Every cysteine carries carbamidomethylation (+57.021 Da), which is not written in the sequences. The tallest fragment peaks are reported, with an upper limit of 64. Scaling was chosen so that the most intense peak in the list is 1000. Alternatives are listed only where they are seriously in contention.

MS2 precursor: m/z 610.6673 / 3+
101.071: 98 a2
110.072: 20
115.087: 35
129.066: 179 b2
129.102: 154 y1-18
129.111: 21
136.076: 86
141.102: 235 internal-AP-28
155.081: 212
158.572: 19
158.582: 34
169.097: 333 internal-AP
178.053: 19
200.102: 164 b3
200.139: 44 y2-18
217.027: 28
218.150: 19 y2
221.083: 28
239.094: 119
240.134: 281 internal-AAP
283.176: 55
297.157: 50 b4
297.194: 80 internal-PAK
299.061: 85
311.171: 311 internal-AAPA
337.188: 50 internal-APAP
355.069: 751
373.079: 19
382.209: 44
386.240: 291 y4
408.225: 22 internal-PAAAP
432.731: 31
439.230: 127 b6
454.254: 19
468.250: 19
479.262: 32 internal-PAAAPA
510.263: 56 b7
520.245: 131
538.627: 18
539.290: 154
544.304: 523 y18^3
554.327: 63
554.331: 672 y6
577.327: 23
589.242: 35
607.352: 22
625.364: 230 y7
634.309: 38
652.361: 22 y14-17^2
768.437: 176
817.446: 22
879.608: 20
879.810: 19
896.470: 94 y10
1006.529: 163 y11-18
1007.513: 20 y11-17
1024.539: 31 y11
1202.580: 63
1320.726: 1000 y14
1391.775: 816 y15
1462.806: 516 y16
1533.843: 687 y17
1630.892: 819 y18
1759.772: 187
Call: GAAPAAAPAKQEAAAPAPAAK
Confidence: firm, 99%
Precursor error: +0.3 ppm | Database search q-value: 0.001 | Precursor neutral mass: 1828.980 Da

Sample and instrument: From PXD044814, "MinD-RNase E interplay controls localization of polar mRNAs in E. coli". Organism of origin: Escherichia coli. The digestion used trypsin. MS/MS acquired on Q Exactive Plus. Charge deconvolution was applied to those fragments whose charge was readable.